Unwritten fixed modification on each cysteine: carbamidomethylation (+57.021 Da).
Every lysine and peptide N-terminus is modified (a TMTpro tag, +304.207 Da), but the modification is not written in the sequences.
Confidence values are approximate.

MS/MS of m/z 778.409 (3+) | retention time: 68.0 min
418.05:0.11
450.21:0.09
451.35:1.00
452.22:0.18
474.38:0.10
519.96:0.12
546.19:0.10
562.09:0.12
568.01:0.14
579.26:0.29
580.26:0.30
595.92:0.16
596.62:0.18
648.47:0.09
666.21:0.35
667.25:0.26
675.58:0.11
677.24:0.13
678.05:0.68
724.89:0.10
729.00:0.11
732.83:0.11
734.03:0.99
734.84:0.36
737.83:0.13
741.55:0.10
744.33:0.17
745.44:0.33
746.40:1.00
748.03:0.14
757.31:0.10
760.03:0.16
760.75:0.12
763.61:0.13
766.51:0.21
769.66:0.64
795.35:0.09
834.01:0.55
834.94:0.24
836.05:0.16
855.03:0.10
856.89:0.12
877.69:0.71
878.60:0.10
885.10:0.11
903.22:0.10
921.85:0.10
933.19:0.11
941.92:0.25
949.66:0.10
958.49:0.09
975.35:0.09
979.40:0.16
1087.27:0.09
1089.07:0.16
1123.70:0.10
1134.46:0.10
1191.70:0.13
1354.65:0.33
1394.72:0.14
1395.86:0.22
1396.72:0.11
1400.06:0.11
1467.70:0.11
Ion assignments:
y1 +K	451.35
y2 +Q	579.26
y3 +S	666.21
y4 +E	795.35
b3 +AGL	546.19
b9	1134.46
b9²⁺	568.01
b11 +GY	1354.65
b11²⁺	678.05
b12 +L	1467.70
b12²⁺	734.03
b13²⁺ +A	769.66
b14²⁺ +E	834.01
b15²⁺ +S	877.69
b16²⁺ or y15-H2O²⁺	941.92
y6 or y16²⁺	979.40
y1+i	452.22
Interpretation: AGLEQ(deam)GSDAGYLAESQK, 85% / none of these, 15%
PTMs: deamidation on Q5
Calculated monoisotopic mass: 2332.2044 Da
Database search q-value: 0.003
From protein: Trifunctional enzyme subunit alpha, mitochondrial (Hadha, Q8BMS1)

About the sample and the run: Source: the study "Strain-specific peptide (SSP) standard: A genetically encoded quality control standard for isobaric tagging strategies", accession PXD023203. Sample from Mus musculus. Sample details: material: liver; mixed channels: liver from 8 mouse strains (129S1/SvImJ, A/J, C57BL/6J, CAST/EiJ, NOD/ShiLtJ, NZO/HlLtJ, PWK/PhJ, WSB/EiJ). The digesting enzyme was trypsin. Instrument used: Orbitrap Eclipse. Fragmentation used: CID. Fragment tolerance: 0.5 m/z.